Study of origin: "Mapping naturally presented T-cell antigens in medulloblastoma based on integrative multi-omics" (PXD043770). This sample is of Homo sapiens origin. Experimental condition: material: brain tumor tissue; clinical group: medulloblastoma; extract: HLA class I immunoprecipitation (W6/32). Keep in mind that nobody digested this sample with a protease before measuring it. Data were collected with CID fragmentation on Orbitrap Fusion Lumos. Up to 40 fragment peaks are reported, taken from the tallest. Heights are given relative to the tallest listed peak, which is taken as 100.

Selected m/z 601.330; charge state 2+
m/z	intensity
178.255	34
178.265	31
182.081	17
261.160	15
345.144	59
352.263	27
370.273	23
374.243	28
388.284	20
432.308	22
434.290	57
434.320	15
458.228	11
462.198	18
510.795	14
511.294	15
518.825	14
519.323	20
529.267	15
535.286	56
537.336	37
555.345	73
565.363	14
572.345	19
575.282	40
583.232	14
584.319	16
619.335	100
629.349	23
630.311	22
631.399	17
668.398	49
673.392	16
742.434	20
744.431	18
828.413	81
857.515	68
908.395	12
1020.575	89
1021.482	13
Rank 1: FLLPTTALYY
Match probability: 99%
Modified residues: none
Chemical formula: C61H88N10O15
Matched intensity: 37%
Precursor neutral mass: 1200.645 Da
Assignments: 1020.575: b9+; 828.413: y7+; 857.515: b8+; 345.144: y2+; 374.243: b3+; 630.311: y5+; 572.345: b5+; 744.431: b7+; 182.081: y1+; 673.392: b6+; 261.160: b2+; 529.267: y4+; 458.228: y3+